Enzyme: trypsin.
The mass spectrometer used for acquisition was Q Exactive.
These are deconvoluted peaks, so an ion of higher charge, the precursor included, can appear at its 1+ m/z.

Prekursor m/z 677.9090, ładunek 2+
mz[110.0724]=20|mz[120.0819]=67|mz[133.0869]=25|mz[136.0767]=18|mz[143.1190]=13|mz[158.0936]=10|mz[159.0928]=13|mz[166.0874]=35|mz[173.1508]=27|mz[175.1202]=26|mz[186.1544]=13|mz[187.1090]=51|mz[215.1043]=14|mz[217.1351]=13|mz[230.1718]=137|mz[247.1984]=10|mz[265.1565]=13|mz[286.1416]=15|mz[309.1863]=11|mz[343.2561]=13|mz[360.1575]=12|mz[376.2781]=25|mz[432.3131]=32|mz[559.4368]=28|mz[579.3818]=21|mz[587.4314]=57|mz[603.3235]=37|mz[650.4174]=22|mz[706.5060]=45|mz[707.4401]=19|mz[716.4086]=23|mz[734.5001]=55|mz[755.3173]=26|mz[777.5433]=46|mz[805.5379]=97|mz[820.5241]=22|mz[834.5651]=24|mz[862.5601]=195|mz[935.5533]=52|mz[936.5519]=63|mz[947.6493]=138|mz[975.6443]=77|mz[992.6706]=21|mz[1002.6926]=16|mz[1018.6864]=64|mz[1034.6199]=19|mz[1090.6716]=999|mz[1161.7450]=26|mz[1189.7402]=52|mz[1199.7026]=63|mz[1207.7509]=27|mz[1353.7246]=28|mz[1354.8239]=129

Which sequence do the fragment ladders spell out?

The neutral mass of the precursor (m/z 677.9090, 2+) is 1353.803 Da.

The b series goes from the N-terminus, and its starting value is a proton (1.007):
b1 587.4314: +586.4241 = K(+229.16) with the terminal +229.16
b2 734.5001: +147.0687 = F
b3 805.5379: +71.0378 = A
b4 862.5601: +57.0222 = G
b5 975.6443: +113.0842 = L/I
b6 1090.6716: +115.0273 = D
b7 1189.7402: +99.0686 = V
Step from the final b ion to the whole peptide (MH+ - H2O): 147.06 = F

Peptide match [TMT6plex]-K[TMT6plex]FAGIDVF; calc. mass 1353.806 Da. These steps cannot tell L from I.

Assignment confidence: 0.99
Peak identities: 120.0819 imm F | 166.0874 y1 | 187.1090 DV-CO internal | 215.1043 DV internal | 230.1718 cleaved tag | 265.1565 y2 | 286.1416 GID internal | 559.4368 a1 | 587.4314 b1 | 706.5060 a2 | 734.5001 b2 | 777.5433 a3 | 805.5379 b3 | 834.5651 a4 | 862.5601 b4 | 947.6493 a5 | 975.6443 b5 | 1090.6716 b6 | 1161.7450 a7 | 1189.7402 b7 | 1354.8239 precursor